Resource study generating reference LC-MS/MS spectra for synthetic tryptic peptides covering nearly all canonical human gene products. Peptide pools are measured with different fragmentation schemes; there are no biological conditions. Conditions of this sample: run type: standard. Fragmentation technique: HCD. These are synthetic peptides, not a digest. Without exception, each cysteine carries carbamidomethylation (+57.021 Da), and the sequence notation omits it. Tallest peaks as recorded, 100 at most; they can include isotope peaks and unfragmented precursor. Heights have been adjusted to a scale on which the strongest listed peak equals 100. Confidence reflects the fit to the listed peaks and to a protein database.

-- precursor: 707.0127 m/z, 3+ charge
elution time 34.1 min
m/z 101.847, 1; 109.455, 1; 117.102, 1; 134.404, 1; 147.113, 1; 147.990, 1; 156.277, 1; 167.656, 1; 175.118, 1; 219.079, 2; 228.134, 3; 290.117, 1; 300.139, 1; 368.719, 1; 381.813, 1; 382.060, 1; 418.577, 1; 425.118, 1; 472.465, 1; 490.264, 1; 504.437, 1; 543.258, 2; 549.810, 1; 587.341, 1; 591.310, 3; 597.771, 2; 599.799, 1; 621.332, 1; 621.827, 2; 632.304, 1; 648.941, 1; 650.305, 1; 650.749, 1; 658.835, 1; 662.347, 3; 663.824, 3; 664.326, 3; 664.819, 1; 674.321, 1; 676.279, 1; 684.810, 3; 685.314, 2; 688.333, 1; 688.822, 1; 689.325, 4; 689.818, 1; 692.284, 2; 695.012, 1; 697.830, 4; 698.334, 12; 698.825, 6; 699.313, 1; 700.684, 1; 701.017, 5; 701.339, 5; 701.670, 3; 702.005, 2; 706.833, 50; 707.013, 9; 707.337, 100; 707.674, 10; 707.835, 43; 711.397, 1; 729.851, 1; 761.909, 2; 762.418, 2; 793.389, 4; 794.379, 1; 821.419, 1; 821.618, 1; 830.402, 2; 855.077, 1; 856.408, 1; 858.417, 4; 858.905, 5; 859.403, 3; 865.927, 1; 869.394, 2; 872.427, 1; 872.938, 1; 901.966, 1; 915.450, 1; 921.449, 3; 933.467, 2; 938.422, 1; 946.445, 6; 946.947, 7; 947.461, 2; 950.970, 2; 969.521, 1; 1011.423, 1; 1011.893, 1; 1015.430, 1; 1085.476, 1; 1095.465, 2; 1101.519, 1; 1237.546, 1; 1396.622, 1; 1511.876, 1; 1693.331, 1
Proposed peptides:
* VQYSVHENQLQMATSLDR (firm, 99%)
Modifications: none
Chemical formula: C89H143N27O31S
Order not shown by the fragments: V1-Q2, Y3-S4, V5-Q9
Explained peaks: 175.118 (y1); 228.134 (b2); 490.264 (y4); 543.258 (b9++); 591.310 (y5); 599.799 (b10++); 662.347 (y6); 663.824 (b11++); 664.326 (b11++ 13C); 701.017 (p-H2O+++); 701.339 (p-NH3+++); 701.670 (p-NH3+++ 13C); 702.005 (p-NH3+++ 13C2); 707.013 (p+++); 793.389 (y7); 821.419 (y14++); 856.408 (y15-NH3++); 858.905 (b15++); 859.403 (b15++ 13C); 915.450 (b16++); 921.449 (y8); 946.445 (y16++); 946.947 (y16++ 13C)